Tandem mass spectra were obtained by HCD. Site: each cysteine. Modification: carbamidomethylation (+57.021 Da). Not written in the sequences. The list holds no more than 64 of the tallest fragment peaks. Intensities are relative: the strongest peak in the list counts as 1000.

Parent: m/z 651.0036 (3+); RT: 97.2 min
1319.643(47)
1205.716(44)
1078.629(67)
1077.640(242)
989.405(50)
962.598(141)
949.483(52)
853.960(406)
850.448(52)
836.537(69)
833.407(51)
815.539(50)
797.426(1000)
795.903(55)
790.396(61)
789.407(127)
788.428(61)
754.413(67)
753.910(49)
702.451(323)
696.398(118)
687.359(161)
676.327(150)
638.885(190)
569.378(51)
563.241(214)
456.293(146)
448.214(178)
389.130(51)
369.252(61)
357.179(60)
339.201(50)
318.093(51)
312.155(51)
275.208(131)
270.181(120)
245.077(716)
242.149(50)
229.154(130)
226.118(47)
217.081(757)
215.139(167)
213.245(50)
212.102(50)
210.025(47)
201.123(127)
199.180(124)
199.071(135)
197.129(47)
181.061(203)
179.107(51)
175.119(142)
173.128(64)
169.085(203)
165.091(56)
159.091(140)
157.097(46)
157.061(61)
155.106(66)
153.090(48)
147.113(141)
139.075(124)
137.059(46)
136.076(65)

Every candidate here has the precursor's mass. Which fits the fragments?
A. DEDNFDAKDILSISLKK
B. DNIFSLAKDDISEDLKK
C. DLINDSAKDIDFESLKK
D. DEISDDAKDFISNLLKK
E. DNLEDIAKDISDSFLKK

Option: D; peptide: DEISDDAKDFISNLLKK.

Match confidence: 99%
Fragment assignments: 147.113: y1+ | 173.128: internal IS-CO | 201.123: internal IS | 217.081: a2+ | 245.077: b2+ | 275.208: y2+ | 318.093: internal SDD | 389.130: internal SDDA | 638.885: y11++ | 696.398: y12++ | 702.451: y6+ | 753.910: y13++ | 754.413: y13++ isotope | 788.428: y14-H2O++ | 797.426: y14++ | 815.539: y7+ | 962.598: y8+ | 989.405: b9+ | 1205.716: y10+